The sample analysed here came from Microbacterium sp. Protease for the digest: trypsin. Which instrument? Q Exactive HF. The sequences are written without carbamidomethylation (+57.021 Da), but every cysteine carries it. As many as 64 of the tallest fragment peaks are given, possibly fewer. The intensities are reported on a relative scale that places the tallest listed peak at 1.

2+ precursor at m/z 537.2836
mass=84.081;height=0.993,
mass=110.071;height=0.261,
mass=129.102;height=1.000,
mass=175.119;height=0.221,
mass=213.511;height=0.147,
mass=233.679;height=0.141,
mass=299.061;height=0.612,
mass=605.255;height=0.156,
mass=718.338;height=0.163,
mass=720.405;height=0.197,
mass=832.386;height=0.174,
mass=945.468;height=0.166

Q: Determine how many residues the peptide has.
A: Length: 9 residues.

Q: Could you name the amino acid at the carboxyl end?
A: R = arginine.

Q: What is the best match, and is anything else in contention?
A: KLNIDGEER
Assignment confidence: 99%

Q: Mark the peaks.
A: y(1) +R 175.119, y(5) 605.255, y(6) +I 718.338, y(7) +N 832.386, y(8) +L 945.468, immonium K-NH3 84.081

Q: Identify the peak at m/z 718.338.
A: The peak at m/z 718.338 is y(6): the last 6 residues (IDGEER), charge 1+.

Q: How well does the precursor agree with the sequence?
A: A theoretical m/z of 537.2829 puts the error at +1.3 ppm.